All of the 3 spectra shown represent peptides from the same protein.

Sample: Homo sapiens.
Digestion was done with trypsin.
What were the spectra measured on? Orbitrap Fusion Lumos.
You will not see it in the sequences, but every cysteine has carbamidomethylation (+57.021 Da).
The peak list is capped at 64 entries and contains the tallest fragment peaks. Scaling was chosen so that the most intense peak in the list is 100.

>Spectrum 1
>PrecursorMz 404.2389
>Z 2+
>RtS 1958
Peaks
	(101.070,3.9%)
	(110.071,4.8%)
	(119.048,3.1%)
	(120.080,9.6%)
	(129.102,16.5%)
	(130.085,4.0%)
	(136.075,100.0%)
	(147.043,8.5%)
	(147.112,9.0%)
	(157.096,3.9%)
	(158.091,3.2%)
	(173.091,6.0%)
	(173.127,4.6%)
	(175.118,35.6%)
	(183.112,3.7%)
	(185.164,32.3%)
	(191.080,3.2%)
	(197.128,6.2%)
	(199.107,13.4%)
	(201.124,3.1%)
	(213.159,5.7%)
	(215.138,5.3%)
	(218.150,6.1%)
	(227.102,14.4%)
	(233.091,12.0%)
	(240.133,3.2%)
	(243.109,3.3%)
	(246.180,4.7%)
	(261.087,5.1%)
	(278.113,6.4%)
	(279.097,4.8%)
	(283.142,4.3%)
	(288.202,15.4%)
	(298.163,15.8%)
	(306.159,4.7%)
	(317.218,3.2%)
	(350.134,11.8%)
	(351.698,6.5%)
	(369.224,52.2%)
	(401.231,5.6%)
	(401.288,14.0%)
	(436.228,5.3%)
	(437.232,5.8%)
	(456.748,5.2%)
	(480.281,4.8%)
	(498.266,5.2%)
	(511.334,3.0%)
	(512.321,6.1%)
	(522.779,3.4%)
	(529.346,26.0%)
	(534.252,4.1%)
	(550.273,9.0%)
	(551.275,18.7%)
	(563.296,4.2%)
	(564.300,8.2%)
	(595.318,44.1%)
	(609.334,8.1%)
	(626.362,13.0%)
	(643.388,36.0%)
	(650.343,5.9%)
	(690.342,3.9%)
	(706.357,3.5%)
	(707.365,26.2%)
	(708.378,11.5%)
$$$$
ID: VLPEPPR (confidence 0.90)
Peaks accounted for:
369.22	y3+
595.32	y5+
175.12	y1+
185.16	a2+
298.16	y5++
213.16	b2+
498.27	y4+
158.09	y1-NH3+

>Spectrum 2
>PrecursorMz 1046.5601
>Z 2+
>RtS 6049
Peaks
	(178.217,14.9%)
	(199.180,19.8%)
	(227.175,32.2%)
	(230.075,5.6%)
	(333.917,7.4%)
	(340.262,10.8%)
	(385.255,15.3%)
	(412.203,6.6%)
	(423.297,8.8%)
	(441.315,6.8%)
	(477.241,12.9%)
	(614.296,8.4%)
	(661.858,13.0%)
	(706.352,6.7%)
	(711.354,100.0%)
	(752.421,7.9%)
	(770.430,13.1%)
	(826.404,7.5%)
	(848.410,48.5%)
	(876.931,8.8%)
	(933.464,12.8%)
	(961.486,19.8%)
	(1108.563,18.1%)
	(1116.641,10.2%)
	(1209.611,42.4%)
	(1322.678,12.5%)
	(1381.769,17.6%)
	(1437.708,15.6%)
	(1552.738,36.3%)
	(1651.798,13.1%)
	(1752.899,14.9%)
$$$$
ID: IILTVDDITFLHPHGGTSR (confidence 0.99)
Peaks accounted for:
711.35	y7+
848.41	y8+
1209.61	y11+
1552.74	y14+
227.18	b2+
199.18	a2+
961.49	y9+
1108.56	y10+
1381.77	b12+
1437.71	y13+
1752.90	y16+
770.43	b7+
1651.80	y15+
661.86	y12++
477.24	y5+
933.46	y17++
1322.68	y12+
340.26	b3+
876.93	y16++
423.30	b4-H2O+
614.30	y6+
752.42	b7-H2O+
826.40	y15++
441.32	b4+

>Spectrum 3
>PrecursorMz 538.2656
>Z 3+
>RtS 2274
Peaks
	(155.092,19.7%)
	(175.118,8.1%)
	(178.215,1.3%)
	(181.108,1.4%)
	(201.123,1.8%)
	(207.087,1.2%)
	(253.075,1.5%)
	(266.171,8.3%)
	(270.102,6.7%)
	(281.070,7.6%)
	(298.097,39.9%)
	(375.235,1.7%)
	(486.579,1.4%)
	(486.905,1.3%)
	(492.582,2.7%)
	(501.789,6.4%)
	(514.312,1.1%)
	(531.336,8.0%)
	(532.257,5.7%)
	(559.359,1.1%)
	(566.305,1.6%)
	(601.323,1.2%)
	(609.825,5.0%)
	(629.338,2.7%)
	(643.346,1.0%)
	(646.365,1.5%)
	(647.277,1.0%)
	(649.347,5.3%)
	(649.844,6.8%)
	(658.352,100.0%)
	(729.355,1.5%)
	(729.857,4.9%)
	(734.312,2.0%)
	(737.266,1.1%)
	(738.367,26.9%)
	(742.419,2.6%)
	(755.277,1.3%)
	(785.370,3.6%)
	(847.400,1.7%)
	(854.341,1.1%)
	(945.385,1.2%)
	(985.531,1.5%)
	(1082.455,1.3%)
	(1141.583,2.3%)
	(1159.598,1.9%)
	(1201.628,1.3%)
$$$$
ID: HCPSEGSVLDSLRR (confidence 0.99)
Peaks accounted for:
658.35	y12++
298.10	b2+
738.37	y13++
266.17	y4++
175.12	y1+
531.34	y4+
649.84	y12-NH3++
270.10	a2+
501.79	y9++
532.26	precursor-H2O+++
649.35	y12-H2O++
609.83	y11++
729.86	y13-NH3++
629.34	y5-NH3+
492.58	y13+++
742.42	y6-NH3+
201.12	int(SL)
566.31	y10++
646.37	y5+
729.36	y13-H2O++
755.28	b7+
1082.46	b10+
854.34	b8+
737.27	b7-H2O+
514.31	y4-NH3+

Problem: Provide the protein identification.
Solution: Retinal guanylyl cyclase 1 (GUCY2D, Q02846).

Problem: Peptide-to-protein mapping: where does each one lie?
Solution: HCPSEGSVLDSLRR (314-327), IILTVDDITFLHPHGGTSR (503-521), VLPEPPR (696-702).

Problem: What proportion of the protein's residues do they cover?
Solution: They cover 40 of 1103 residues (4%).